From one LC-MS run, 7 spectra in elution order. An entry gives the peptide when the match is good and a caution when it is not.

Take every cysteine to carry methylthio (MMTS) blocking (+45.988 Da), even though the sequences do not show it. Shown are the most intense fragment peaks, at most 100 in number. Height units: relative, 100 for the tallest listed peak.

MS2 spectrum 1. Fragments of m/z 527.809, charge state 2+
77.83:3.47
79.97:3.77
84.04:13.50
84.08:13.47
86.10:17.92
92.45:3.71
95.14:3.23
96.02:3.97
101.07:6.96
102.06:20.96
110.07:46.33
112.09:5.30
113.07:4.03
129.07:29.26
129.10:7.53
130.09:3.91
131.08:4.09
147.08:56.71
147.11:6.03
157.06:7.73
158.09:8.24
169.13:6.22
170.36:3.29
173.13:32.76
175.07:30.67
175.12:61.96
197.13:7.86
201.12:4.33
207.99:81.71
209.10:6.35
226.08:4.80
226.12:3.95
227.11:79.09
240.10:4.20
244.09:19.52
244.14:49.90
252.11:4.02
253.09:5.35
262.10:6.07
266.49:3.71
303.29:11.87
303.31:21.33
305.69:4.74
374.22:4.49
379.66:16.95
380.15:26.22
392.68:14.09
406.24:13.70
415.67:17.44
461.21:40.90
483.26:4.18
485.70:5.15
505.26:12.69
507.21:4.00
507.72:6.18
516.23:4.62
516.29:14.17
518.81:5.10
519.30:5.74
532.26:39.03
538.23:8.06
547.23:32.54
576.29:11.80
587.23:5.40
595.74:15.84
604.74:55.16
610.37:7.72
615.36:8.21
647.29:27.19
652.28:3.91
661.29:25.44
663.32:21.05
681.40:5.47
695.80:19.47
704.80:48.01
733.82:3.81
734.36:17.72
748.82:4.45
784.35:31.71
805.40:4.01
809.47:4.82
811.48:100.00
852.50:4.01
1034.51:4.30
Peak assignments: y1 = 175.12, y3 = 374.22, y5 = 516.29, y6 = 615.36, y8 = 811.48, y8(2+) = 406.24, b2 = 244.14, b6 = 610.37, b6(2+) = 305.69, b7 = 681.40, b8 = 809.47, y1-NH3 = 158.09, b2-NH3 = 227.11, p-H2O(2+) = 518.81, p-NH3(2+) = 519.30, immonium Q-NH3 = 84.04, immonium Q = 101.07, immonium R-NH3 = 112.09
Hits:
  SRPVVAAQAR (99%)
Looks chimeric with: SSSLDGDHHDGYHR [z=3] - b2 = 175.07, b3 = 262.10, y4 = 532.26, y5 = 647.29, y6 = 784.35

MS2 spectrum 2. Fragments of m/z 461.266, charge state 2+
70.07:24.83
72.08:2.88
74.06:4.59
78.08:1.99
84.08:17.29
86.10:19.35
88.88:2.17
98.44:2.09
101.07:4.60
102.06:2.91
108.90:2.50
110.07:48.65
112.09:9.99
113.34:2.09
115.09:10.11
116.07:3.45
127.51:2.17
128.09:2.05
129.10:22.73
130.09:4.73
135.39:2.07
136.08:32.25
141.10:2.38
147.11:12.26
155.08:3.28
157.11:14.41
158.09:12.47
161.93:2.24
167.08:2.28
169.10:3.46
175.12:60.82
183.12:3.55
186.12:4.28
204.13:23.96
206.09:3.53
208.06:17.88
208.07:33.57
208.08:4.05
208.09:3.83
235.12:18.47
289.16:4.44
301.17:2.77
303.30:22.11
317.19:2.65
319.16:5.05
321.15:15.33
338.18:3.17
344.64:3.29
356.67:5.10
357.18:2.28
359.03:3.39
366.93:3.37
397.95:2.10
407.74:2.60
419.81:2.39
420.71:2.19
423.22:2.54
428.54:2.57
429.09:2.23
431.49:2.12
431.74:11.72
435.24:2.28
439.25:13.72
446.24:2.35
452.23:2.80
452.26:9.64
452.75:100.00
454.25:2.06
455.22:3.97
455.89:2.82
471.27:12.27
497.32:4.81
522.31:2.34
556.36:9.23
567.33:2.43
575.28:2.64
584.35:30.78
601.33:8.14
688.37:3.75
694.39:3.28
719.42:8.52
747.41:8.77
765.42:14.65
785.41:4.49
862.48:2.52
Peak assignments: y1 = 175.12, y2 = 338.18, y4 = 522.31, y6 = 694.39, y7 = 765.42, b5 = 471.27, b6 = 584.35, b7 = 747.41, y1-H2O = 157.11, y1-NH3 = 158.09, y2-NH3 = 321.15, b6-NH3 = 567.33, a6 = 556.36, a7 = 719.42, p-H2O(2+) = 452.26, p-NH3(2+) = 452.75, immonium T = 74.06, immonium L/I = 86.10, immonium R-NH3 = 112.09, immonium Y = 136.08
Hits:
  RAATAIYR (98%)

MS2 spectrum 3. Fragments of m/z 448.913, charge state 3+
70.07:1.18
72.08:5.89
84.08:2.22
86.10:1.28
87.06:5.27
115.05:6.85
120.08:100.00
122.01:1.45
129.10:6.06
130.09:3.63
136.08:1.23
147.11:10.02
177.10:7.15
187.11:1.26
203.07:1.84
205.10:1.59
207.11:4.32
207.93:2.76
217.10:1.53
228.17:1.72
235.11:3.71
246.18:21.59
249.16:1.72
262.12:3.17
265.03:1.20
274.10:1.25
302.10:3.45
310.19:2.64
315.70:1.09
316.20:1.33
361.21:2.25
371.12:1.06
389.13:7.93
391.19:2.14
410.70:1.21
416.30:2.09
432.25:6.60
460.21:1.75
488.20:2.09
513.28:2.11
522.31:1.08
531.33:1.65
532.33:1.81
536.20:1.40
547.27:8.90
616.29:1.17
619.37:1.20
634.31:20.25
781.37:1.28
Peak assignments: y1 = 147.11, b4 = 513.28, y1-H2O = 129.10, y1-NH3 = 130.09, immonium V = 72.08, immonium K-NH3 = 84.08, immonium L/I = 86.10, immonium N = 87.06
Hits:
  RLQDVSGQLNSK (60%)
  none of these (40%)
Looks chimeric with: GGFSDADVK [z=2] - b2 = 115.05, y2 = 246.18, b3 = 262.12, y3 = 361.21, y4 = 432.25, y5 = 547.27, y6 = 634.31, y7 = 781.37

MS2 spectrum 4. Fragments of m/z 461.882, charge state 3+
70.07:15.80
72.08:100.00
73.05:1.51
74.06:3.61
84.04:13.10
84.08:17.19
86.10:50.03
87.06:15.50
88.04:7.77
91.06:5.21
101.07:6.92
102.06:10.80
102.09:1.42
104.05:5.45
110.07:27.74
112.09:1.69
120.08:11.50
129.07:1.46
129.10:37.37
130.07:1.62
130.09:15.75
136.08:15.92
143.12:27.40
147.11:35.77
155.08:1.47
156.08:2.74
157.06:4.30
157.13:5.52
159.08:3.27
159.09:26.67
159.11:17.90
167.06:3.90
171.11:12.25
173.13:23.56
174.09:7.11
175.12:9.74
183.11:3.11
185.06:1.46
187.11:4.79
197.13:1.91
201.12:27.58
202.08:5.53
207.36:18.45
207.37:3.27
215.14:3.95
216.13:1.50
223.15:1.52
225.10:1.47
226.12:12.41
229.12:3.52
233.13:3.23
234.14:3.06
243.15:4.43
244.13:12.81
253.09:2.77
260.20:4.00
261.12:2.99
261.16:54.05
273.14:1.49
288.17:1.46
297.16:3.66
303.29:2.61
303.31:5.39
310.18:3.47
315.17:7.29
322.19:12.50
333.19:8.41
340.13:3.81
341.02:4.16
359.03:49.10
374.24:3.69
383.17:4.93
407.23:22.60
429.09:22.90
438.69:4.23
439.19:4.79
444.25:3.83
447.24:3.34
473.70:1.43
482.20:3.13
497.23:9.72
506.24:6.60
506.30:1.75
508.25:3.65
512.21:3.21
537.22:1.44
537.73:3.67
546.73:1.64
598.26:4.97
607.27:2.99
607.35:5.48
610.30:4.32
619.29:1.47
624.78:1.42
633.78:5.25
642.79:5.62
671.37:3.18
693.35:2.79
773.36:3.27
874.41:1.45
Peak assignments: y1 = 147.11, y1(2+) = 74.06, y2 = 333.19, y3 = 447.24, y4 = 610.30, y5 = 773.36, y6 = 874.41, y7(2+) = 506.24, y9(2+) = 607.27, y10(2+) = 642.79, b2 = 171.11, y1-H2O = 129.10, y1-NH3 = 130.09, y7-H2O(2+) = 497.23, y9-H2O(2+) = 598.26, y10-H2O(2+) = 633.78, a2 = 143.12, internal-SDH = 340.13, immonium V = 72.08, immonium K-NH3 = 84.08, immonium N = 87.06, immonium D = 88.04, immonium H = 110.07, immonium Y = 136.08, immonium W = 159.09
Hits:
  VASDHTYYNWK (99%)

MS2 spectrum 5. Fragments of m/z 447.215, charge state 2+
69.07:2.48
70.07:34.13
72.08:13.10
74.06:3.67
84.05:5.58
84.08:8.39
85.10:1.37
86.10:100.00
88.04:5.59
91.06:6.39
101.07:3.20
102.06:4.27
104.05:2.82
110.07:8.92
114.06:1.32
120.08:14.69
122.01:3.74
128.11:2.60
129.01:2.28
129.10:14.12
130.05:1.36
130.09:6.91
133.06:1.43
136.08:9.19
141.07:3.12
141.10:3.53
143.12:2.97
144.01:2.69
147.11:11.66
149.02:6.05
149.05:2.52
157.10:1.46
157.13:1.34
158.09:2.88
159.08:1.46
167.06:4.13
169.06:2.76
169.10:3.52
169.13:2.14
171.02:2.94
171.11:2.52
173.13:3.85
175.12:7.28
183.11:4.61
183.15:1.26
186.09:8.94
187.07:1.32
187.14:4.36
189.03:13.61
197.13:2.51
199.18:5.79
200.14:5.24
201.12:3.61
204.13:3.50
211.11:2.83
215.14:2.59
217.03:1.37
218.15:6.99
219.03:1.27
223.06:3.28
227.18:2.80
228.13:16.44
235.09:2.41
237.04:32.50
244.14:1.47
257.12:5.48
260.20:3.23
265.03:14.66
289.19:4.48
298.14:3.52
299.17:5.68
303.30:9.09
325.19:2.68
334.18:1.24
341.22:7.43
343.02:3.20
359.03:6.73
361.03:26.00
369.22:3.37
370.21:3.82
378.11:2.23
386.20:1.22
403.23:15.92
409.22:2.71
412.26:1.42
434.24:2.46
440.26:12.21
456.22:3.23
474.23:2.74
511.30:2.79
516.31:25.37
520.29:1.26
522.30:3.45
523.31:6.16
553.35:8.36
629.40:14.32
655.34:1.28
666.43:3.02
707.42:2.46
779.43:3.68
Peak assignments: y1 = 147.11, y2 = 218.15, y3 = 289.19, y4 = 403.23, y5 = 516.31, y6 = 629.40, b2 = 265.03, b3 = 378.11, y1-H2O = 129.10, y1-NH3 = 130.09, y2-H2O = 200.14, y2-NH3 = 201.12, y4-NH3 = 386.20, a1 = 88.04, a2 = 237.04, internal-NAA = 257.12, internal-INA = 299.17, internal-INAA = 370.21, internal-LINA = 412.26, immonium K-NH3 = 84.08, immonium L/I = 86.10
Hits:
  DCLINAAK (99%)
Looks chimeric with: INLIAPPR [z=2] - y1 = 175.12, b2 = 228.13, b3 = 341.22, y3 = 369.22, y4 = 440.26, y5 = 553.35, y6 = 666.43

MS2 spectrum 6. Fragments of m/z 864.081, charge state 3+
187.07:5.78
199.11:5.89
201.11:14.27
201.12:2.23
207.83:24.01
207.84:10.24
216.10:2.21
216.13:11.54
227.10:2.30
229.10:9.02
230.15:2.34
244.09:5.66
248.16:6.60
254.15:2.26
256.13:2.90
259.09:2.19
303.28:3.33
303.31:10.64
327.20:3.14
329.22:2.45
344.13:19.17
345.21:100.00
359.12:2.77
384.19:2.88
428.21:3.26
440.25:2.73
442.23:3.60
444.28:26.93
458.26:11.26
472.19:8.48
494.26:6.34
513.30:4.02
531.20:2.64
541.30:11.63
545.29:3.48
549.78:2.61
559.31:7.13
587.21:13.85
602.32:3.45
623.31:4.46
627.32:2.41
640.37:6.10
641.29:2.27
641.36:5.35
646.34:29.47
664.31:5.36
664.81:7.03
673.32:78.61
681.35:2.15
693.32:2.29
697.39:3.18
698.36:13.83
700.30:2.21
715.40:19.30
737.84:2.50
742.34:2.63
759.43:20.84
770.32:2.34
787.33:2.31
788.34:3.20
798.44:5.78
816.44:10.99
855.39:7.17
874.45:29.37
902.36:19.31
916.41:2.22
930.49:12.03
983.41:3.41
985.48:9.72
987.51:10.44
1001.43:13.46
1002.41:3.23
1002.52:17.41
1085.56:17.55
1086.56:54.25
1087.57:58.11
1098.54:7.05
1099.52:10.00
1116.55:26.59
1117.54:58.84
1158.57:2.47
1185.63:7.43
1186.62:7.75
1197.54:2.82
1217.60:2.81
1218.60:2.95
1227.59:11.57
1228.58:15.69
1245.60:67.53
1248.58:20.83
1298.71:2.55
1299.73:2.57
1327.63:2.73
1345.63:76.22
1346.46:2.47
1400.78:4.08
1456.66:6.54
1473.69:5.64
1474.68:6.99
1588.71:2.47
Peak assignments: y2 = 248.16, y3 = 345.21, y4 = 444.28, y5 = 559.31, y6 = 646.34, y7 = 759.43, y8 = 874.45, y9 = 1002.52, y10 = 1117.54, y11 = 1248.58, y12 = 1345.63, y12(2+) = 673.32, y13 = 1474.68, y13(2+) = 737.84, b2 = 216.13, b3 = 329.22, b4 = 458.26, b5 = 545.29, b6 = 602.32, b7 = 715.40, b8 = 816.44, b9 = 930.49, b10 = 987.51, b10(2+) = 494.26, b11 = 1116.55, b12 = 1245.60, b12(2+) = 623.31, b14 = 1473.69, b15 = 1588.71, b17(2+) = 916.41, y2-H2O = 230.15, y3-H2O = 327.20, y5-H2O = 541.30, y9-NH3 = 985.48, y12-H2O = 1327.63, y12-H2O(2+) = 664.31, y12-NH3(2+) = 664.81, b2-NH3 = 199.11, b4-H2O = 440.25, b7-H2O = 697.39, b8-H2O = 798.44, b11-H2O = 1098.54, b11-NH3 = 1099.52, b11-H2O(2+) = 549.78, b12-H2O = 1227.59, b12-NH3 = 1228.58, b14-NH3 = 1456.66, a12 = 1217.60, internal-GE = 187.07, internal-PM-CO = 201.11, internal-LS = 201.12, internal-TN = 216.10, internal-EP = 227.10, internal-PM = 229.10, internal-DQ = 244.09, internal-EE = 259.09, internal-PMD = 344.13, internal-DQD = 359.12, internal-PMDQ = 472.19, internal-PMDQD = 587.21, internal-PMDQDL = 700.30, a12 13C = 1218.60
Hits:
  SKLESGLTNGEEPMDQDLSDVPTK (99%)

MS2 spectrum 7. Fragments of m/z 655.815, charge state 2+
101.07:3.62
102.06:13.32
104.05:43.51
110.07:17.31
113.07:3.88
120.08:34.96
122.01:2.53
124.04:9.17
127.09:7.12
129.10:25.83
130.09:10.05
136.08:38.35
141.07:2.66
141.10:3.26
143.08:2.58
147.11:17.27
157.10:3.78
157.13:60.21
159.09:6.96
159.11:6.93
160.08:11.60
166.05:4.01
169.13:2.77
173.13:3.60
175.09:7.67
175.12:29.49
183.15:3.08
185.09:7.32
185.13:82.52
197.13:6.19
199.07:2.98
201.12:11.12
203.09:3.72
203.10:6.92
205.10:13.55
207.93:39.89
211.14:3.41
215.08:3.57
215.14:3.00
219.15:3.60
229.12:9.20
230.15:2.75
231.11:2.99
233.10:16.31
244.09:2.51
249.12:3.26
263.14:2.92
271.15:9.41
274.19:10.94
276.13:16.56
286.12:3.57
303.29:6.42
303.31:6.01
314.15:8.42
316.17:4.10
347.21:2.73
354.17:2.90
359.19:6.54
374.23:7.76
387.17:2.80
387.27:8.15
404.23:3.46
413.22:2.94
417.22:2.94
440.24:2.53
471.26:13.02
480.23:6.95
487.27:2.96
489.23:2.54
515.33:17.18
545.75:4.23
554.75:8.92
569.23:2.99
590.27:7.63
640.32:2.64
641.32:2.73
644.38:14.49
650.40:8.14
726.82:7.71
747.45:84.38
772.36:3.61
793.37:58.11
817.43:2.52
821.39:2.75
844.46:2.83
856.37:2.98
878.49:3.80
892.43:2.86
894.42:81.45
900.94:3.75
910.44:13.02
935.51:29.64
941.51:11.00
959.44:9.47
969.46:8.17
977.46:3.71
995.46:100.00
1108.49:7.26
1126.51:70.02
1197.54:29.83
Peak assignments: y1 = 175.12, y2 = 274.19, y3 = 387.27, y4 = 515.33, y5 = 644.38, y6 = 793.37, y7 = 894.42, y8 = 995.46, y9 = 1126.51, y10 = 1197.54, b2 = 185.13, b3 = 316.17, b4 = 417.22, y8-H2O = 977.46, y8-H2O(2+) = 489.23, y9-H2O = 1108.49, y9-H2O(2+) = 554.75, y10-H2O(2+) = 590.27, a2 = 157.13, internal-AM-CO = 175.09, internal-TT-H2O = 185.09, internal-AM = 203.09, internal-TT = 203.10, internal-MT-CO = 205.10, internal-MT-H2O = 215.08, internal-MT = 233.10, immonium Q = 101.07, immonium E = 102.06, immonium M = 104.05
Hits:
  IAMTTCEQIVR (99%)

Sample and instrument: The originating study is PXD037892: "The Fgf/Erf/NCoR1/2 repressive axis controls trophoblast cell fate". The sample originates from Mus musculus. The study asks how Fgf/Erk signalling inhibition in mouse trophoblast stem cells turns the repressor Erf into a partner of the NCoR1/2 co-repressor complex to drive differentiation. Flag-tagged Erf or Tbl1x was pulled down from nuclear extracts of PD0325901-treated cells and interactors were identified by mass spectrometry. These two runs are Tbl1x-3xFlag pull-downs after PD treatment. Sample conditions: strain: TSGFP trophoblast stem cell line; material: trophoblast stem cells; genotype: Tbl1x-3xFlag overexpression; treatment: PD0325901; dose: 3 µM; extract: anti-FLAG co-immunoprecipitation of nuclear extract, on-bead digest; method: Q Exactive HF. The enzyme used for digestion was trypsin. Fragmented using HCD.